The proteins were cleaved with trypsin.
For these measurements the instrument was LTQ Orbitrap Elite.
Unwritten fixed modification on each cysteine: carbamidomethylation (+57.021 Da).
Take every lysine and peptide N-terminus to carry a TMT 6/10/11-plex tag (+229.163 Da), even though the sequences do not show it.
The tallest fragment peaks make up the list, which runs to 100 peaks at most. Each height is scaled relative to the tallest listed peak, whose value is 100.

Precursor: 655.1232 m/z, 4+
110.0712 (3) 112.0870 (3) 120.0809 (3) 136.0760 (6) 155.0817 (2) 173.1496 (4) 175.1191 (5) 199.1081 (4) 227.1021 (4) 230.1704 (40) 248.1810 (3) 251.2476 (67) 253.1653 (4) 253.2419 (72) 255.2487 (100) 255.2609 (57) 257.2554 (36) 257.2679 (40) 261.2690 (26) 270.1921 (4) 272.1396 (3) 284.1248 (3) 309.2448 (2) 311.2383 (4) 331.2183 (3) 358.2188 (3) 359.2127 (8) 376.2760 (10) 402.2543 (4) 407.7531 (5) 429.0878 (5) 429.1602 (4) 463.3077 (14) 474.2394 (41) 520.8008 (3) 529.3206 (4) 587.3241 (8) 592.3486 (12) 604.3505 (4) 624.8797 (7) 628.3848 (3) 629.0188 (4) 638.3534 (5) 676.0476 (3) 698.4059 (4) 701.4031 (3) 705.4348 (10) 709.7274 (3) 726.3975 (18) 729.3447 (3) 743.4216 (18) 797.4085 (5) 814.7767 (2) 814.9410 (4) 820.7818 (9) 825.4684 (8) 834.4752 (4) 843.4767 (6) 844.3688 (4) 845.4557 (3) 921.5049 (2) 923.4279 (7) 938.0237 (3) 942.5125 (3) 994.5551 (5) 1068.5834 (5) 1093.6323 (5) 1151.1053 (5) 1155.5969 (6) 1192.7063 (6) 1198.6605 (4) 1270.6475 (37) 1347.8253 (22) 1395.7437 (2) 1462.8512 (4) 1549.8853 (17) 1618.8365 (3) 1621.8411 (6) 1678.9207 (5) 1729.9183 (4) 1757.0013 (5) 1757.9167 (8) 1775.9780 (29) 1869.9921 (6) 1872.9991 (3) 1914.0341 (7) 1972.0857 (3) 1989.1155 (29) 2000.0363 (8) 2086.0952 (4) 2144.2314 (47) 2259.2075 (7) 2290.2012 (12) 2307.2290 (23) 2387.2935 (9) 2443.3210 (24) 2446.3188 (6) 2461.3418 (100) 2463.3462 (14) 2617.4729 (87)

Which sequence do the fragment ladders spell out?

The precursor appears at m/z 655.1232 with charge 4+; its neutral mass is 2616.464 Da.

From a start of water plus a proton (19.018), the y ions read from the C-terminal end:
y1 376.2760: +357.2582 = K(+229.16)
y2 463.3077: +87.0317 = S
y3 592.3486: +129.0409 = E
y4 705.4348: +113.0862 = L/I
y5 834.4752: +129.0404 = E
y? 1347.8253: +513.3501 = maybe K(+229.16) + R; order not shown
y? 1462.8512: +115.0259 = D
y? 1549.8853: +87.0341 = S
y? 1678.9207: +129.0354 = E
y? 1775.9780: +97.0573 = P
y? 2144.2314: +368.2534 = a gap (residues unknown)
From the last y ion up to MH+: 473.24 = maybe D + E, or M(+15.99) + P, after taking off the terminal +229.16; order not shown

b-ion ladder, read starting at the N-terminus, from a single proton (1.007):
b1 359.2127: +358.2054 = E with the terminal +229.16
b2 474.2394: +115.0267 = D
b3 587.3241: +113.0847 = L/I
b4 743.4216: +156.0975 = R
b? 1068.5834: +325.1618 = a gap (residues unknown)
b? 1270.6475: +202.0641 = maybe A + M, or D + S; order not shown

Given the precursor mass, the b ion at 743.4216 and the y ion at 1775.9780 break bonds that are 99.08 apart: V

Putting the steps together: EDLRVPESD<gap 513.3501>ELESK. This is not a full sequence. Each L may be isoleucine.

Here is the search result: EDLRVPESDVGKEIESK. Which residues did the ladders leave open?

- VGK(tmt): calculated 513.348, observed 513.3501
Total: 2616.458 Da calculated, 2616.464 Da from the precursor.

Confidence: 0.99
Fragment assignments:
112.09  imm R-NH3
230.17  intact tag
331.22  a1
359.21  b1
376.28  y1
429.16  internal PESD
463.31  y2
474.24  b2
587.32  b3
592.35  y3
624.88  y7^2
638.35  b13^3
676.05  b14^3
705.43  y4
726.40  b4-NH3
743.42  b4
825.47  b5-NH3
834.48  y5
938.02  y13^2
1068.58  b7
1270.65  b9
1347.83  y8
1462.85  y9
1549.89  y10
1678.92  y11
1775.98  y12
2144.23  y15
2617.47  parent